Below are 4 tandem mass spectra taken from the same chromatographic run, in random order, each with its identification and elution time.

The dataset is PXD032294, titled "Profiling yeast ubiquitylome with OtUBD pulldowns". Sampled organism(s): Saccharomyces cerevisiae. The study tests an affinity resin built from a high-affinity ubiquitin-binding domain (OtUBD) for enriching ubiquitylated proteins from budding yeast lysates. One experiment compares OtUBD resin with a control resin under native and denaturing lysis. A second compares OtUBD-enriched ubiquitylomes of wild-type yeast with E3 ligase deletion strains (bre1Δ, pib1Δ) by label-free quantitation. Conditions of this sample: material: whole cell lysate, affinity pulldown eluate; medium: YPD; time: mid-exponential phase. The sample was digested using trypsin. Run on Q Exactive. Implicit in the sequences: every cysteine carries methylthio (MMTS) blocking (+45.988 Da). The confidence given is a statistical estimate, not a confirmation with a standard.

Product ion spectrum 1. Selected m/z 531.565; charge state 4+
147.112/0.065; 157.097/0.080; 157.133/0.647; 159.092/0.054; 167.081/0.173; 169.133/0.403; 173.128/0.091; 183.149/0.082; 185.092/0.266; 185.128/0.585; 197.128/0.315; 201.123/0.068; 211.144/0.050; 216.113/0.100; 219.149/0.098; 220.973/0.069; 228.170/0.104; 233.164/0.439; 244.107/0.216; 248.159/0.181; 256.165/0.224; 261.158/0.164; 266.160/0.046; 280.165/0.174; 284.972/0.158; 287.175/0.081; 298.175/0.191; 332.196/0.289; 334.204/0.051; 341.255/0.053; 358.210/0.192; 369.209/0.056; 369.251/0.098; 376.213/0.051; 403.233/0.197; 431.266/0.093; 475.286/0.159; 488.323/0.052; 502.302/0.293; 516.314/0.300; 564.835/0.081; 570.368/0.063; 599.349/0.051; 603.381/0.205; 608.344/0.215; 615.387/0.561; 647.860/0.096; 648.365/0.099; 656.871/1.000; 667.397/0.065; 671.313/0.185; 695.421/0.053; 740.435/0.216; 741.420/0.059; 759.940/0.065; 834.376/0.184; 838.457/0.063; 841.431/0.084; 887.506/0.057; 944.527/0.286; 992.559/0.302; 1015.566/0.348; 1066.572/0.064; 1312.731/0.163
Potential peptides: {"ALAIFVPVPSLAGFHKVQTK": "99%"}
Labelled peaks: 147.112 -> y1, 248.159 -> y2, 475.286 -> y4, 603.381 -> y5, 740.435 -> y6, 887.506 -> y7, 944.527 -> y8, 1015.566 -> y9, 608.344 -> y11(2+), 1312.731 -> y12, 656.871 -> y12(2+), 185.128 -> b2, 256.165 -> b3, 369.251 -> b4, 516.314 -> b5, 615.387 -> b6, 358.210 -> y3-18, 647.860 -> y12-18(2+), 157.133 -> a2, 228.170 -> a3, 341.255 -> a4, 488.323 -> a5, 157.097 -> internal PS-28, 167.081 -> internal PS-18, 169.133 -> internal VP-28, 173.128 -> internal SL-28, 185.092 -> internal PS, 197.128 -> internal VP, 201.123 -> internal SL, 233.164 -> internal IF-28, 261.158 -> internal IF, 266.160 -> internal HK, 280.165 -> internal PSL-18, 298.175 -> internal PSL, 332.196 -> internal AIF, 369.209 -> internal PSLA, 431.266 -> internal AIFV, 648.365 -> y12-18(2+) 13C
tR = 148.7 min

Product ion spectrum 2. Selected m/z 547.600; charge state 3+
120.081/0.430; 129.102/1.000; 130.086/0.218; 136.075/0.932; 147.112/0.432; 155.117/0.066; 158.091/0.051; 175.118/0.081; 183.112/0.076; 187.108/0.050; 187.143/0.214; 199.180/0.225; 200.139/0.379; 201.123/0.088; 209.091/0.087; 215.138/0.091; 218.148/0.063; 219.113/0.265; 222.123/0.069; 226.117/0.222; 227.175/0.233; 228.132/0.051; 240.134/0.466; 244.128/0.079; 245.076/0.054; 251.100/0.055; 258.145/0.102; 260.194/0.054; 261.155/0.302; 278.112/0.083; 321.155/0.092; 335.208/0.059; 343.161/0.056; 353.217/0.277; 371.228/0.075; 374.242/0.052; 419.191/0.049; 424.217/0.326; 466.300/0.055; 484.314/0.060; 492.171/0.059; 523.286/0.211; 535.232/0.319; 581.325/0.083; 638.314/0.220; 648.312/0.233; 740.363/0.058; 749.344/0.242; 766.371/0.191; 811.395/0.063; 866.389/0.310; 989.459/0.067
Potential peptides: {"EKLLDEM(ox)QDVYNK": "99%"}
Labelled peaks: 147.112 -> y1, 261.155 -> y2, 424.217 -> y3, 523.286 -> y4, 638.314 -> y5, 766.371 -> y6, 258.145 -> b2, 371.228 -> b3, 484.314 -> b4, 129.102 -> y1-18, 130.086 -> y1-17, 244.128 -> y2-17, 749.344 -> y6-17, 240.134 -> b2-18, 353.217 -> b3-18, 466.300 -> b4-18, 581.325 -> b5-18, 199.180 -> internal LL-28, 227.175 -> internal LL, 245.076 -> internal DE, 278.112 -> internal YN, 343.161 -> internal QDV, 136.075 -> immonium Y
tR = 66.6 min

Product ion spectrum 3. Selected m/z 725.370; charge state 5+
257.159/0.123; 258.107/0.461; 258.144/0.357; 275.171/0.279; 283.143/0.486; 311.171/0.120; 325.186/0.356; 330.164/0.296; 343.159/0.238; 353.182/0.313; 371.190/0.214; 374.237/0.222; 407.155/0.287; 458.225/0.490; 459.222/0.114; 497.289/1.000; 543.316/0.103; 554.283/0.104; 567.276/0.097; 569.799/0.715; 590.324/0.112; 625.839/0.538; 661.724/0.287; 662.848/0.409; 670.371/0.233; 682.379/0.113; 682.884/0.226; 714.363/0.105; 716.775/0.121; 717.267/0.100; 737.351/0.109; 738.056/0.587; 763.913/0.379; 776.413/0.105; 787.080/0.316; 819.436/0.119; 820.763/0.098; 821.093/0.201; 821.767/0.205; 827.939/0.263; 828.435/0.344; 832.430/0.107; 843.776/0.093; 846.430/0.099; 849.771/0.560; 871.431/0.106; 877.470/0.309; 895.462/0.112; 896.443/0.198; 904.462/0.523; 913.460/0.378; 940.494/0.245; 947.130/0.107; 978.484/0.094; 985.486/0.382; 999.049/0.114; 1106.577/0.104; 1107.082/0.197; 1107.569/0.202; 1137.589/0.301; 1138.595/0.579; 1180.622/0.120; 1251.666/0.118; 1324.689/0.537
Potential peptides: {"SLEQIVNEYSTFSENKVQYIAGARPWTHVQK": "99%"}
Labelled peaks: 275.171 -> y2, 374.237 -> y3, 895.462 -> y7, 590.324 -> y10(2+), 625.839 -> y11(2+), 682.379 -> y12(2+), 763.913 -> y13(2+), 827.939 -> y14(2+), 877.470 -> y15(2+), 1106.577 -> y19(2+), 738.056 -> y19(3+), 787.080 -> y20(3+), 820.763 -> y21(3+), 849.771 -> y22(3+), 947.130 -> y24(3+), 330.164 -> b3, 458.225 -> b4, 670.371 -> b6, 913.460 -> b8, 257.159 -> y2-18, 258.144 -> y2-17, 819.436 -> y14-17(2+), 554.283 -> b5-17, 896.443 -> b8-17, 343.159 -> internal VNE, 353.182 -> internal LEQ-18, 371.190 -> internal LEQ, 407.155 -> internal NEY, 459.222 -> internal SENK, 821.093 -> y21(3+) 13C, 828.435 -> y14(2+) 13C, 1107.082 -> y19(2+) 13C
tR = 154.0 min

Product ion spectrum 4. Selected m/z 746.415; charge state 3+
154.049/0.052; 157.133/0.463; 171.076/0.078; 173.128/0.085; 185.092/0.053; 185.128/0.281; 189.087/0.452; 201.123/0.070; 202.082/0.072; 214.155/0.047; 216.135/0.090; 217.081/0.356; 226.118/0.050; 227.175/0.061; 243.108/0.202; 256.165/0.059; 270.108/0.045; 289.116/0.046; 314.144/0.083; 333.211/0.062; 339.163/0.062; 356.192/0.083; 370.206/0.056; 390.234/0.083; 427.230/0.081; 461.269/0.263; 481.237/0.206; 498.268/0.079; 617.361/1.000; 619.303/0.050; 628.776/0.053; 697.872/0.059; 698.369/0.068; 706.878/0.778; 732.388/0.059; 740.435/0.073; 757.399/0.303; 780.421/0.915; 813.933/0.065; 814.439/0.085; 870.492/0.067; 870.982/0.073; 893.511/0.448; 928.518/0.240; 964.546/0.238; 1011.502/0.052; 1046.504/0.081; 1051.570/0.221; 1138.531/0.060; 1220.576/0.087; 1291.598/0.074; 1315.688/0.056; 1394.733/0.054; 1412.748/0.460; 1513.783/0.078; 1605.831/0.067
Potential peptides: {"ALANQLLTPSSNVSTHTLNKK": "99%"}
Labelled peaks: 740.435 -> y6, 928.518 -> y8, 1315.688 -> y12, 1412.748 -> y13, 706.878 -> y13(2+), 1513.783 -> y14, 757.399 -> y14(2+), 813.933 -> y15(2+), 870.492 -> y16(2+), 185.128 -> b2, 256.165 -> b3, 370.206 -> b4, 498.268 -> b5, 1394.733 -> y13-18, 697.872 -> y13-18(2+), 698.369 -> y13-17(2+), 481.237 -> b5-17, 157.133 -> a2, 314.144 -> internal ANQ, 356.192 -> internal NQL, 427.230 -> internal LANQ, 814.439 -> y15(2+) 13C
tR = 86.7 min